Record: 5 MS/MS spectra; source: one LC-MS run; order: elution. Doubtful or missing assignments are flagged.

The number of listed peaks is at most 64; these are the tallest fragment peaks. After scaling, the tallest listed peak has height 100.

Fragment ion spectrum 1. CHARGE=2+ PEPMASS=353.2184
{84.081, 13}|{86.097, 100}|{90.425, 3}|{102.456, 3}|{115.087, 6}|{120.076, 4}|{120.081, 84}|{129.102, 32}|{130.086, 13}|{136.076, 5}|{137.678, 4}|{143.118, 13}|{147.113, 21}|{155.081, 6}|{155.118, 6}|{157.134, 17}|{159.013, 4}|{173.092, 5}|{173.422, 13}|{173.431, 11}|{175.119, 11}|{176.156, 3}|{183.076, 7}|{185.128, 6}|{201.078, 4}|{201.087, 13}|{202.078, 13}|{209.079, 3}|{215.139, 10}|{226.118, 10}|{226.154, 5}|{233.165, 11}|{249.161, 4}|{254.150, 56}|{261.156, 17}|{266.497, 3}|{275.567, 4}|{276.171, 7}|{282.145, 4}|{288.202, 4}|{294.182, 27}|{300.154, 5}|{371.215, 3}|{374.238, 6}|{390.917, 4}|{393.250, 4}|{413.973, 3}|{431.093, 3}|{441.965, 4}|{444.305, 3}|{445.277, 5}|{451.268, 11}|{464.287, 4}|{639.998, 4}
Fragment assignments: y1 +K 147.113 | y4 +LGG 374.238 | b2 +FL 261.156 | b4 +AL 445.277 | y1-H2O 129.102 | y1-NH3 130.086 | a2 233.165 | imm(K-NH3) 84.081 | imm(L/I) 86.097 | imm(F) 120.081
Plausible peptides:
#1 FLALGGK (prob. 40%)

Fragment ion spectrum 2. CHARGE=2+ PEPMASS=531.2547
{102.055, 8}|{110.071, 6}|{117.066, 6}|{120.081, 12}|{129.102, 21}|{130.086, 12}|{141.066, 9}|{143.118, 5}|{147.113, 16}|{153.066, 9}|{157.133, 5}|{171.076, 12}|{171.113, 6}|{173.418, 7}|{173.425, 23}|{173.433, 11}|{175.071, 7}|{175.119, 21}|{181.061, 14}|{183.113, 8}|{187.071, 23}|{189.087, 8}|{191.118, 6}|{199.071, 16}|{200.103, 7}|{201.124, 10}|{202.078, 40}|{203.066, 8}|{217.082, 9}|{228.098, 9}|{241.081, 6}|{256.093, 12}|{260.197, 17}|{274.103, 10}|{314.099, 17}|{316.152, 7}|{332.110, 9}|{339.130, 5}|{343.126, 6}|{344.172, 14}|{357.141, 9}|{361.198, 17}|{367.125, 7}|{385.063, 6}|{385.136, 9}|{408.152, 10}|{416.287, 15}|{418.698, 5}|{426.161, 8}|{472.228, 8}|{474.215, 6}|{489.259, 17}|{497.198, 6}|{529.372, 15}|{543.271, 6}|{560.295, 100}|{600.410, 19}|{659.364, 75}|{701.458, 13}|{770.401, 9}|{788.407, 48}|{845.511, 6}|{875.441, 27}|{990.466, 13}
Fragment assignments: y1 +R 175.119 | y2 +W 361.198 | y4 +QA 560.295 | y6 +LD 788.407 | y7 +S 875.441 | b2 +EG 187.071 | b3 +S 274.103 | y2-NH3 344.172 | y4-NH3 543.271 | y6-H2O 770.401 | b3-H2O 256.093 | a1 102.055 | int. SLD 316.152
Plausible peptides:
#1 EGSLDQAWR (prob. 90%)
Residues whose order the peaks leave open: E1-G2, L4-D5, Q6-A7

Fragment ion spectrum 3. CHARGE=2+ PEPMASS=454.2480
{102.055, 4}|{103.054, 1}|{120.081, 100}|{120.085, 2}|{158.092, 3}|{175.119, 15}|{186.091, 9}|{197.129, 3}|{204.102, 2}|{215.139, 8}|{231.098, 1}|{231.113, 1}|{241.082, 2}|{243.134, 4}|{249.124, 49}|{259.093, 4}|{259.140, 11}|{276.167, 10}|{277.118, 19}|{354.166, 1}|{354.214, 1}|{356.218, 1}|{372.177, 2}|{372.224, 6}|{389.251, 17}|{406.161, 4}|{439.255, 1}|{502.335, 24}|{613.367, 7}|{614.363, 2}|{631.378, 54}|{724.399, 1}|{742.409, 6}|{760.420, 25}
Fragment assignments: y1 +R 175.119 | y2 +T 276.167 | y3 +L 389.251 | y4 +I 502.335 | y5 +E 631.378 | y6 +E 760.420 | b2 +FE 277.118 | b3 +E 406.161 | y1-NH3 158.092 | y2-NH3 259.140 | y3-NH3 372.224 | y5-H2O 613.367 | y6-H2O 742.409 | a2 249.124 | int. LT-H2O 197.129 | int. LT 215.139 | int. EE-CO 231.098 | int. EE-H2O 241.082 | int. EI 243.134 | int. EE 259.093 | int. EEI-H2O 354.166 | int. EIL 356.218 | int. EEI 372.177 | imm(E) 102.055 | imm(F) 120.081
Plausible peptides:
#1 FEEILTR (prob. 99%)
Residues whose order the peaks leave open: none

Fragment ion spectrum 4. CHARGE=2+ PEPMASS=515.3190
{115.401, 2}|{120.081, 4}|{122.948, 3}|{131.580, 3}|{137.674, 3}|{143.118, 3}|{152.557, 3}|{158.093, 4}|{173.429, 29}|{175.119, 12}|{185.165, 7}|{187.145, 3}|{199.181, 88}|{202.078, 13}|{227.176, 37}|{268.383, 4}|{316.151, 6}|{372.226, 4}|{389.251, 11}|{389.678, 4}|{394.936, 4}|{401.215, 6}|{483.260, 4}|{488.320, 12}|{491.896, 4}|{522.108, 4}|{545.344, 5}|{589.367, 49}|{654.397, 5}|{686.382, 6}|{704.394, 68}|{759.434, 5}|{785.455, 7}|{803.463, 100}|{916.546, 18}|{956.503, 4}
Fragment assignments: y4 488.320 | y5 +T 589.367 | y6 +D 704.394 | y7 +V 803.463 | y8 +L 916.546 | b2 +LL 227.176 | y6-H2O 686.382 | y7-H2O 785.455 | a2 199.181 | int. VDT 316.151
Plausible peptides:
#1 LLVDTKVNK (prob. 85%)
#2 LLVDTVKNK (prob. 10%)
The order of two neighbouring residues is in doubt.
Residues whose order the peaks leave open: K6-K9

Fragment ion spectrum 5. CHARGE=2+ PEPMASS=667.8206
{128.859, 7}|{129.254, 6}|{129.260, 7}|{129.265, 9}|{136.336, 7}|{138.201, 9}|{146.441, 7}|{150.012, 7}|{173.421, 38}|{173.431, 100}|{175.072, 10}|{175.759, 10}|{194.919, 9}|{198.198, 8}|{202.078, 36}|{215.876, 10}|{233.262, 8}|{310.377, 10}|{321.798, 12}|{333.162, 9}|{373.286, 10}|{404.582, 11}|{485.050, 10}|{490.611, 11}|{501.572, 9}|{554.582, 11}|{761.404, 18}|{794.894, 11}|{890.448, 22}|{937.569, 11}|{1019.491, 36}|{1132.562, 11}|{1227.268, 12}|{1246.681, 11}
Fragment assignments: y6 761.404 | y7 +E 890.448 | y9 +NK 1132.562 | a2 175.072
Plausible peptides:
#1 SDNKEEPFNVR (prob. 70%)

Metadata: Digestion: trypsin. MS/MS on Orbitrap Fusion, fragmentation by HCD.